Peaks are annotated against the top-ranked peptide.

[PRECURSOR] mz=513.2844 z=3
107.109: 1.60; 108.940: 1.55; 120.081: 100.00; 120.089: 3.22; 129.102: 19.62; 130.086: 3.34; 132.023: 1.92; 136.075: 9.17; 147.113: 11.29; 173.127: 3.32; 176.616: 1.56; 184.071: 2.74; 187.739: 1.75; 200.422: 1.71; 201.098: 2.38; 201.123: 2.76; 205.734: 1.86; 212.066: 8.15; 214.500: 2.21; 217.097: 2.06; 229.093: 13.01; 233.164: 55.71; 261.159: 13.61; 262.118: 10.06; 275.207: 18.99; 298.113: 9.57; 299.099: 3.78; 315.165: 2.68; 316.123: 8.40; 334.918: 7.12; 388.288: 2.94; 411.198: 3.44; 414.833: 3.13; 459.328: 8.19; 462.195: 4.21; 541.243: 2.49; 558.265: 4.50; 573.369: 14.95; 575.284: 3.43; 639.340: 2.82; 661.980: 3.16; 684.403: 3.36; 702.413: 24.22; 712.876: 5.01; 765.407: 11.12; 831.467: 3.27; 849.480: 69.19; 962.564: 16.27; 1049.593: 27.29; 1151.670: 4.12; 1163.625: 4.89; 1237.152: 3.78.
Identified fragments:
mz,ion
147.113,y1 +K
275.207,y2 +K
388.288,y3 +I
459.328,y4 +A
573.369,y5 +N
702.413,y6 +E
849.480,y7 +F
962.564,y8 +L
1049.593,y9 +S
1163.625,y10 +N
639.340,y11++ +N
712.876,y12++ +F
261.159,b2 +LF
129.102,y1-H2O
130.086,y1-NH3
684.403,y6-H2O
831.467,y7-H2O
558.265,b5-H2O
233.164,a2
173.127,int SL-CO
201.098,int NN-CO
201.123,int SL
229.093,int NN
262.118,int FN
298.113,int NNS-H2O
315.165,int NSL
316.123,int NNS
462.195,int FENA
120.081,imm F
Peptide: LFNNSLFENAIKK, 99%
Modifications: none | Formula: C71H112N18O20 | Mass error: +0.9 ppm | Share of listed intensity explained: 85% | Cleavages seen: 12 of 12 | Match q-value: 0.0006 | From protein: BDBT FKBP like N-terminal domain-containing protein (GSPATT00002579001, A0DQ62) | Location: 184-196 | Species: Paramecium tetraurelia | Neutral mass: 1536.831 Da

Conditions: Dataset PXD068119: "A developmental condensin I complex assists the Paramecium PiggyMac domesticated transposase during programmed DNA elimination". Taxon: Paramecium tetraurelia. The proteins were cleaved with trypsin. Instrument of acquisition: timsTOF Pro 2.